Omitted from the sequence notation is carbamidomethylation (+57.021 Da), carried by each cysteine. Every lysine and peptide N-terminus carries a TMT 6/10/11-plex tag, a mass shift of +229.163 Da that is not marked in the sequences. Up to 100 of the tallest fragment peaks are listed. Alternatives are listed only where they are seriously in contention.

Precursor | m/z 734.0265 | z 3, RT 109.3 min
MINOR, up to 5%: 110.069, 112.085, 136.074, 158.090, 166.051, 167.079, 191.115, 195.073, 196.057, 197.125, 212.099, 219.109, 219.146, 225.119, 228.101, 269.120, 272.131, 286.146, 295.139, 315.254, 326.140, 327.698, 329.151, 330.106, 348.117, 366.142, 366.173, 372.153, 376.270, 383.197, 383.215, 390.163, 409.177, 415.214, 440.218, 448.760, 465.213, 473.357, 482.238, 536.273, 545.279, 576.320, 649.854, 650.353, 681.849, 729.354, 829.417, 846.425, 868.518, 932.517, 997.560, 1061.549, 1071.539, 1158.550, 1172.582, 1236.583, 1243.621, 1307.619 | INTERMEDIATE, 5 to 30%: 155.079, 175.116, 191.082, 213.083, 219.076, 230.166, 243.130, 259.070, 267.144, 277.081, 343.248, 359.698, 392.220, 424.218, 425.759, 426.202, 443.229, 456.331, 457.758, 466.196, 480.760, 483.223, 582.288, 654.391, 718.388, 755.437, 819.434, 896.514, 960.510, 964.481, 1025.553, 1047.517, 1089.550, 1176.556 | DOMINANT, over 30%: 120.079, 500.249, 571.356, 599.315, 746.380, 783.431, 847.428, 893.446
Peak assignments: 175.116: y1 +R, 443.229: y4 +PGN, 500.249: y5 +G, 599.315: y6 +V, 746.380: y7 +F, 893.446: y8 +F, 964.481: y9 +A, 343.248: b1 +L, 456.331: b2 +L, 571.356: b3 +D, 718.388: b4 +M[Oxidation], 847.428: b5 +E, 960.510: b6 +L, 1089.550: b7 +E, 1236.583: b8 +M[Oxidation], 1307.619: b9 +A, 158.090: y1-NH3, 272.131: y2-NH3, 329.151: y3-NH3, 426.202: y4-NH3, 483.223: y5-NH3, 582.288: y6-NH3, 729.354: y7-NH3, 1047.517: y10-CH4SO, 1176.556: y11-CH4SO, 654.391: b4-CH4SO, 783.431: b5-CH4SO, 829.417: b5-H2O, 896.514: b6-CH4SO, 1025.553: b7-CH4SO, 1071.539: b7-H2O, 1172.582: b8-CH4SO, 1243.621: b9-CH4SO, 315.254: a1, 819.434: a5, 932.517: a6, 1061.549: a7, 155.079: GP internal, 191.082: M[Oxidation]A-CO internal, 191.115: AF-CO internal, 212.099: GPG internal, 219.076: M[Oxidation]A internal, 219.109: AF internal, 225.119: EL-H2O internal, 243.130: EL internal, 259.070: M[Oxidation]E-H2O internal, 267.144: FF-CO internal, 269.120: PGN internal, 277.081: M[Oxidation]E internal, 295.139: FF internal, 326.140: GPGN internal, 330.106: EM[Oxidation]A-H2O internal, 348.117: EM[Oxidation]A internal, 366.142: M[Oxidation]AF internal, 366.173: AFF internal, 372.153: M[Oxidation]EL-H2O internal, 390.163: M[Oxidation]EL internal, 112.085: R-NH3 immonium, 120.079: F immonium, 230.166: intact tag
Leading candidate: LLDM[Oxidation]ELEM[Oxidation]AFFVGPGNR
Confidence: 99%
PTMs: oxidation on M4 and oxidation on M8; Formula: C95[13C]4H155N22[15N]O29S2; Calculated mass: 2199.0907 Da; Precursor mass error: -15.0 ppm; Backbone bonds with an ion: 14 of 16; Protein match: Fumarylacetoacetase (Fah, P35505); Position in protein: 195-211; Species: Mus musculus; Order not fixed by the main ion series: P14-N16

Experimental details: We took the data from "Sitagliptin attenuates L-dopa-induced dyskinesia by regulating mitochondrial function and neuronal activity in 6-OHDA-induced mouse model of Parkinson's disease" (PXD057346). Sample species: Mus musculus. The sample: run type: fraction series; material: striatum; mixed conditions: vehicle + L-dopa and sitagliptin + L-dopa; fraction: fraction 03. The digestion used trypsin. Precursors were fragmented using HCD; instrument: Orbitrap Exploris 240.